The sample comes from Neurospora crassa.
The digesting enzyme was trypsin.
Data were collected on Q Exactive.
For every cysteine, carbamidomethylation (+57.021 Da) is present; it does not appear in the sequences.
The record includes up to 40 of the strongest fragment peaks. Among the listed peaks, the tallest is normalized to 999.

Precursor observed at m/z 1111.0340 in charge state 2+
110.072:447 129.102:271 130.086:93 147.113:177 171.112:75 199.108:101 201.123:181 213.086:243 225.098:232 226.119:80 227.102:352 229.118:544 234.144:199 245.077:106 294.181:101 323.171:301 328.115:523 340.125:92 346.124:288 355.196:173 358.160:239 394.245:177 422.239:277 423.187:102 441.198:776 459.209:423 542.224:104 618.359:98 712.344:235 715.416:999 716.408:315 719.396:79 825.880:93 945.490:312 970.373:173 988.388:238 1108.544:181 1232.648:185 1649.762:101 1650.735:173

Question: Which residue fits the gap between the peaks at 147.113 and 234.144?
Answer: A residue mass of 87.032, that of serine (S), matches the observed gap of 87.031.

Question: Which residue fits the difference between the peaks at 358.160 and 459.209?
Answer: The spacing of 101.049 matches threonine (T), whose residue mass is 101.048.

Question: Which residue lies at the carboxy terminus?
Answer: Residue: lysine (K).

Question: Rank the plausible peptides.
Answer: LDETIPEWEYPEKEEVSK - confident

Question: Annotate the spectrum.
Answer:
147.11  y1
234.14  y2
719.40  y6
945.49  y8
1108.54  y9
712.34  y11^2+
1649.76  y13
229.12  b2
358.16  b3
459.21  b4
129.10  y1-H2O
130.09  y1-NH3
441.20  b4-H2O
201.12  a2
328.12  int(DET-H2O)
346.12  int(DET)
355.20  int(PEK)
542.22  int(PEWE)

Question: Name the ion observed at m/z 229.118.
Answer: m/z 229.118 is assigned as b2, that is, the first 2 residues (LD), charge 1+.

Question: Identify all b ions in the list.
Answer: b2, b3 and b4.

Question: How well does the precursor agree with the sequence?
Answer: Theoretical m/z = 1111.0310, thus error = +2.7 ppm.

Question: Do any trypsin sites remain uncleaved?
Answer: 1 left uncut: after K13.